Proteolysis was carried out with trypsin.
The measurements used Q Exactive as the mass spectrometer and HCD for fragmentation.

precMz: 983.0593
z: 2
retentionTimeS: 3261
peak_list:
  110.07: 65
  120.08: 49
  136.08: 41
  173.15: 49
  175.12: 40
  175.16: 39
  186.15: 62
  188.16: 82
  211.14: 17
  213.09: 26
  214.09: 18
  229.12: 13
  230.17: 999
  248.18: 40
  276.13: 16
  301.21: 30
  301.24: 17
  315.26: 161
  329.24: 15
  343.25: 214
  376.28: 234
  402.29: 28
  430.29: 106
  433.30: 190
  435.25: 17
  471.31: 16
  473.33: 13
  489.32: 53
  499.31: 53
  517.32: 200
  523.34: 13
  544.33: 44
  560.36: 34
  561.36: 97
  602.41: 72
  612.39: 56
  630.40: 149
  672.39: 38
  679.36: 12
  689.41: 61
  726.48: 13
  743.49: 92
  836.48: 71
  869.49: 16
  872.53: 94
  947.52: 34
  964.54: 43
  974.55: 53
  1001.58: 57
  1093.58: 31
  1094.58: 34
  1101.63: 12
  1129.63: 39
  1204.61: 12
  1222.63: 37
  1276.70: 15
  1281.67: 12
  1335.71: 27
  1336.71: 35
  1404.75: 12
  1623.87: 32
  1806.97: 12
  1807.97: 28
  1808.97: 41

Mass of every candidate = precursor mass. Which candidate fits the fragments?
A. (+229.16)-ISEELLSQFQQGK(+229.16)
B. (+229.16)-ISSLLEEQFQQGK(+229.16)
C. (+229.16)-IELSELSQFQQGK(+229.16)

Choice B, (+229.16)-ISSLLEEQFQQGK(+229.16). The number of matched b and y ions is 12 for A, 19 for B and 11 for C.

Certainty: very strong
Identified fragments:
ion	m/z
whole tag	230.17
y1	376.28
b1	343.25
b3	517.32
y2	433.30
a1	315.26
b4	630.40
b2	430.29
y3	561.36
b6	872.53
b5	743.49
a4	602.41
y5	836.48
y4	689.41
b7	1001.58
b4-H2O	612.39
b3-H2O	499.31
a3	489.32
precursor-NH3^2+	974.55
F immonium	120.08
y3-NH3	544.33
y6	964.54
b8	1129.63
y4-NH3	672.39
y8	1222.63
y9 M+1	1336.71
y6-NH3	947.52
y7 M+1	1094.58
y7	1093.58
a2	402.29
y9	1335.71
int(QF)	276.13
b9	1276.70
b10	1404.75
y8-H2O	1204.61